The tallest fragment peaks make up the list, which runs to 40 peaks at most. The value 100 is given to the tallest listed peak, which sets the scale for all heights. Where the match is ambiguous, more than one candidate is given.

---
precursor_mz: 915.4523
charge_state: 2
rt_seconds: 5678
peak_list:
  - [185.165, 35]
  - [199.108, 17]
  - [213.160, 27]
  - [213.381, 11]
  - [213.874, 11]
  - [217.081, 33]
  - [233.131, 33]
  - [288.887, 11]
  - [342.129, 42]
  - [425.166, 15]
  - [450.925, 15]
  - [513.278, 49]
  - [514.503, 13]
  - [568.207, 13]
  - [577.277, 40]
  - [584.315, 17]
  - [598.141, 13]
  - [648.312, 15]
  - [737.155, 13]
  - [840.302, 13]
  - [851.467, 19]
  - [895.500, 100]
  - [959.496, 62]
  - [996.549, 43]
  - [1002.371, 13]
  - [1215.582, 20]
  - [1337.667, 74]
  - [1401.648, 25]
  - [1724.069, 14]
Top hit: VLDTPEDTPTLAPSAM(ox)R [90%]
Molecular formula: C77H128N20O29S; Precursor error: +1.3 ppm; Taxon: Chlorobaculum tepidum; Order not shown by the fragments: V1-L2, D3-T4, P5-T8, P9-L11, P13-R17
Ions assigned:
| m/z | ion |
|---|---|
| 895.500 | y9-CH4SO |
| 1337.667 | y13-CH4SO |
| 959.496 | y9 |
| 513.278 | y5-CH4SO |
| 996.549 | y10-CH4SO |
| 342.129 | internal-PED |
| 577.277 | y5 |
| 185.165 | a2 |
| 213.160 | b2 |
| 1401.648 | y13 |
| 584.315 | y6-CH4SO |
| 648.312 | y6 |

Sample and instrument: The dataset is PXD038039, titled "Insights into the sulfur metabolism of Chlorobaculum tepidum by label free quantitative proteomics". The biological material was derived from Chlorobaculum tepidum TLS. The sample: material: whole cell lysate; time: 40 hours post incubation. The peptides result from digestion with trypsin. Fragmented by HCD.